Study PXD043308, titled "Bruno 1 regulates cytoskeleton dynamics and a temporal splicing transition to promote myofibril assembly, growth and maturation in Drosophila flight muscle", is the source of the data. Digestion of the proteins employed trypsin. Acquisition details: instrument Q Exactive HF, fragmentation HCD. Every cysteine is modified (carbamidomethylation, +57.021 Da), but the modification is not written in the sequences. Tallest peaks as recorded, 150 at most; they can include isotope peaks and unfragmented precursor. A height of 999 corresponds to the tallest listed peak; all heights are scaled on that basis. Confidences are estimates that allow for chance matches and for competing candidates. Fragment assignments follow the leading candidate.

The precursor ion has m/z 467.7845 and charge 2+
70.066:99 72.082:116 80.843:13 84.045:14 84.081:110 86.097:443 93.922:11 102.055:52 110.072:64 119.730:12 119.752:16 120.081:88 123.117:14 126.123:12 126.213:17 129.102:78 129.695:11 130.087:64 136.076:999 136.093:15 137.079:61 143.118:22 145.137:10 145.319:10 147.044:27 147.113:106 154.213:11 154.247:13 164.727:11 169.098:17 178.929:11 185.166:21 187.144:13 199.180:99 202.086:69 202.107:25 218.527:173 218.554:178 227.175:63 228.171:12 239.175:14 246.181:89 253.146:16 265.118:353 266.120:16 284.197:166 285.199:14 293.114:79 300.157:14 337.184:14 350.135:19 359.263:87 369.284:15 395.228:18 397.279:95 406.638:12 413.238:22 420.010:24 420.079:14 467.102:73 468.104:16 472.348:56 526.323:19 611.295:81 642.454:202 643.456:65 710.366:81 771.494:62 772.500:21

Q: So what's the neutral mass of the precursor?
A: Mass (neutral) 933.554 Da, computed as (m/z − 1.00728) × 2.

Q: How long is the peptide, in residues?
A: The peptide is 8 residues long.

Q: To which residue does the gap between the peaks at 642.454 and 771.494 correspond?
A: Gap 129.040: glutamate (E), residue mass 129.043.

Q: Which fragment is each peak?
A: 147.113: y1, 246.181: y2, 359.263: y3, 472.348: y4, 642.454: y6, 771.494: y7, 293.114: b2, 350.135: b3, 129.102: y1-H2O, 130.087: y1-NH3, 228.171: y2-H2O, 265.118: a2, 199.180: int. II-CO, 227.175: int. II, 284.197: int. GII, 300.157: int. EGI, 397.279: int. GIIL, 413.238: int. EGII, 72.082: Imm-V, 84.045: Imm-E-H2O, 84.081: Imm-K-NH3, 86.097: Imm-L/I, 102.055: Imm-E, 136.076: Imm-Y, 137.079: Imm-Y isotope, 266.120: a2 isotope, 285.199: int. GII isotope, 643.456: y6 isotope, 772.500: y7 isotope

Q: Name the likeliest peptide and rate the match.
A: YEGIILVK
ID confidence: 99%